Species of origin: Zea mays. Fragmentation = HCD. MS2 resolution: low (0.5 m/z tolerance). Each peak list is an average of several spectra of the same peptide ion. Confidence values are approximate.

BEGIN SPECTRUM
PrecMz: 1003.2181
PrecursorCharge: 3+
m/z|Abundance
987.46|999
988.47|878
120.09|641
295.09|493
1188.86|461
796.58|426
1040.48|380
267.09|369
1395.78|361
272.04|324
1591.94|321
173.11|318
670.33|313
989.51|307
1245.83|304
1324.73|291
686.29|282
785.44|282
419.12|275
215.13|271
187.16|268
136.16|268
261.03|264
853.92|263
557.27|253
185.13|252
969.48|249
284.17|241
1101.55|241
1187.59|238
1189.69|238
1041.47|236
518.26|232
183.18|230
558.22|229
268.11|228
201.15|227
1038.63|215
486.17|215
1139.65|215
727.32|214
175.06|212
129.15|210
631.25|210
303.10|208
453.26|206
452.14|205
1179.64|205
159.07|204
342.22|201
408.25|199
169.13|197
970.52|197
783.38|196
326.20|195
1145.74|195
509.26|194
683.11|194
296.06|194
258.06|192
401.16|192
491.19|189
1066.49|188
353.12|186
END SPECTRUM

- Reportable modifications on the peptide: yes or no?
  Yes, this peptide carries carbamidomethylation on C25.

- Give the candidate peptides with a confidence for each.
  TAVFVLSTLQQIDPVAGQVAALVLC(cam)HTR [high]

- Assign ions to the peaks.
  immonium F at 120.09, b11 or y22²⁺ at 1188.86, y15²⁺ at 796.58, y9 at 1040.48, y13 at 1395.78, b3 at 272.04, y15 at 1591.94, b2 at 173.11, y23²⁺ at 1245.83, y12 at 1324.73, y5 at 686.29, y6 at 785.44, b4 at 419.12, y16²⁺ at 853.92, y8 at 969.48, y9+i at 1041.47, b5 at 518.26, y19²⁺ at 1038.63, y10 at 1139.65, y1 at 175.06, b6 at 631.25, y8+i at 970.52, y21²⁺ at 1145.74, b4-H2O at 401.16

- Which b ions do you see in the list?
  b2, b3, b4, b5 and b6.

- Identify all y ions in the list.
  y1, y5, y6, y8, y9, y10, y12, y13, y15, y16, y19, y21 and y23.